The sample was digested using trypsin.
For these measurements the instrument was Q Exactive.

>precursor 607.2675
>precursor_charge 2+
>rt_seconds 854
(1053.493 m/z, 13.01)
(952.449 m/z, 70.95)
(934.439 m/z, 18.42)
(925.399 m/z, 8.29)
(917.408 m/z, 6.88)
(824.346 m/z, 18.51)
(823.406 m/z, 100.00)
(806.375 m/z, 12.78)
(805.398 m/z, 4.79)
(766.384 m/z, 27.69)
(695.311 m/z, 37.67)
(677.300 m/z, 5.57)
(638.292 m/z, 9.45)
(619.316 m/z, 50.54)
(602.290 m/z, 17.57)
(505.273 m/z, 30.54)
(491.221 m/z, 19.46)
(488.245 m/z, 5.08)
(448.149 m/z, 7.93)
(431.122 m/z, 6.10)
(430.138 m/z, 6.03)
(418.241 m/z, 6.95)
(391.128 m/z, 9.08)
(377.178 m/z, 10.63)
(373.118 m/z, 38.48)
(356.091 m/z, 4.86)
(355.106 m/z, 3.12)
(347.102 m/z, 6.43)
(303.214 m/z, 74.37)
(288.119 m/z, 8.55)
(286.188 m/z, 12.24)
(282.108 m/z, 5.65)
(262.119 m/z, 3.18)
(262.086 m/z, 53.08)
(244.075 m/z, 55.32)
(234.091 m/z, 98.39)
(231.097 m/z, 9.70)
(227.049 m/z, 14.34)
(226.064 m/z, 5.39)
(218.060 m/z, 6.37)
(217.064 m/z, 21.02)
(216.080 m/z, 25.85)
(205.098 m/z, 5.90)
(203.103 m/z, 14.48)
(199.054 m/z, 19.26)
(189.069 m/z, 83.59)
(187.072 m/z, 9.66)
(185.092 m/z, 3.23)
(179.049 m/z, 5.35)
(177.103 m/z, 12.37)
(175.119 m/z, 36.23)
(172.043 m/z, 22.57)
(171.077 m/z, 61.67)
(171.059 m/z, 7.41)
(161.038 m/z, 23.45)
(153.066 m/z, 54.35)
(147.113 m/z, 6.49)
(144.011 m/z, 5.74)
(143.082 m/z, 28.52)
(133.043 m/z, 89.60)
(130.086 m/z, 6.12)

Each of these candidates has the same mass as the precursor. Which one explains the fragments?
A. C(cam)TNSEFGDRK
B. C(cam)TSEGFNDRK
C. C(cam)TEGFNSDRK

Which one? C, C(cam)TEGFNSDRK.

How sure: near certain
Fragment assignments:
- y1-NH3, 130.086
- a1, 133.043
- y1, 147.113
- GF-CO internal, 177.103
- EG internal, 187.072
- TE-CO internal, 203.103
- GF internal, 205.098
- TE internal, 231.097
- a2, 234.091
- b2-H2O, 244.075
- b2, 262.086
- FN internal, 262.119
- y2-NH3, 286.188
- TEG internal, 288.119
- y2, 303.214
- b3-H2O, 373.118
- b3, 391.128
- y3, 418.241
- b4-H2O, 430.138
- b4, 448.149
- y4-NH3, 488.245
- y4, 505.273
- y5-NH3, 602.290
- y5, 619.316
- y6, 766.384
- y7-H2O, 805.398
- y7-NH3, 806.375
- y7, 823.406
- y8-H2O, 934.439
- y8, 952.449
- y9, 1053.493